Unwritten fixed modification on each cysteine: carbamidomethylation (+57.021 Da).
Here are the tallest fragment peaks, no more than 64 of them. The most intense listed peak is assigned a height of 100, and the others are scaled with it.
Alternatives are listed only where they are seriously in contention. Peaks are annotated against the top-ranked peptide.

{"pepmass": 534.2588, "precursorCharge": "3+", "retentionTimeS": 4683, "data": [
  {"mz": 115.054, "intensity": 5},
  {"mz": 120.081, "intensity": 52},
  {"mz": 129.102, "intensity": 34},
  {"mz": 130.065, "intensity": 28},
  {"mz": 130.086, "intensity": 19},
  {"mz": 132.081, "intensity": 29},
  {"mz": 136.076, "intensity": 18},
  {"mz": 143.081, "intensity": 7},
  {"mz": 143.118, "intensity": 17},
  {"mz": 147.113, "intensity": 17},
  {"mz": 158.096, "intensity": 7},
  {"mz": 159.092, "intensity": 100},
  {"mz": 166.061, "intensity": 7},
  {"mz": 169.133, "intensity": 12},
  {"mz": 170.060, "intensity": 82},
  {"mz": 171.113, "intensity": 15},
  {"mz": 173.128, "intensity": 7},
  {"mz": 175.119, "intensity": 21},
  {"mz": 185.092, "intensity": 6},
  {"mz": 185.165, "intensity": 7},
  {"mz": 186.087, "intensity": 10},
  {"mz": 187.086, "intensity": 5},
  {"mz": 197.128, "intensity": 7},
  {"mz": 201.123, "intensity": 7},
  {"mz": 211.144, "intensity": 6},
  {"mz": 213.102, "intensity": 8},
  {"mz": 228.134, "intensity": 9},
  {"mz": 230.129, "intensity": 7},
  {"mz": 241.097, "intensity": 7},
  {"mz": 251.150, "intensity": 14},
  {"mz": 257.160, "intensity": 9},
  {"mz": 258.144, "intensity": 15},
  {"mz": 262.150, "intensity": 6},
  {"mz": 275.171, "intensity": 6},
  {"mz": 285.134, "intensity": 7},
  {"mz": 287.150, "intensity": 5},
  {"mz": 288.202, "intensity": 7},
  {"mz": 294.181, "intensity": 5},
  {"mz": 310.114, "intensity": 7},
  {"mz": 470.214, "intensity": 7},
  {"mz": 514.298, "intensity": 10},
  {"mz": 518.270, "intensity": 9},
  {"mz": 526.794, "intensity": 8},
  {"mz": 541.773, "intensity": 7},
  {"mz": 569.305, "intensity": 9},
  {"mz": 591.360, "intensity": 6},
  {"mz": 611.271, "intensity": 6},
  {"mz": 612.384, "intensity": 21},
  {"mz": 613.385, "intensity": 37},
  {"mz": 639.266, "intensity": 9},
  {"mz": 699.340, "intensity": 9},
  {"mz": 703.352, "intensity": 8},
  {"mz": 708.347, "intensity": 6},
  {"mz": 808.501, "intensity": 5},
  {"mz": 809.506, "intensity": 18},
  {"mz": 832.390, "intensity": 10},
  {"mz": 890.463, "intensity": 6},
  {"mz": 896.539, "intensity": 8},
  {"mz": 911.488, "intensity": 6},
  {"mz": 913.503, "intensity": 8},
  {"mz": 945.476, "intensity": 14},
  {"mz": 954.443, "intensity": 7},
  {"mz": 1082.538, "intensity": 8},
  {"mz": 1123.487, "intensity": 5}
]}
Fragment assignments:
y1 +K 147.113
y2 +Q 275.171
y4 +GW 518.270
y6 +NA 703.352
y7 +E 832.390
y8 +L 945.476
y9 +H 1082.538
y9++ 541.773
y1-H2O 129.102
y1-NH3 130.086
y2-H2O 257.160
y2-NH3 258.144
b5-NH3 639.266
b10-NH3 1123.487
a2 230.129
internal ANFH 470.214
imm(F) 120.081
imm(W) 159.092
Match: WANFHLENAGWQK
Posterior probability: 99%
Other possibilities: none in contention
Mods: none; Observed mass: 1599.755 Da; Stretches of unproven order: W1-F4, N8-A9, G10-W11

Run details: The biological source of the sample is Dicentrarchus labrax. Peptides were generated by digestion with trypsin. The peptides were measured on Q Exactive.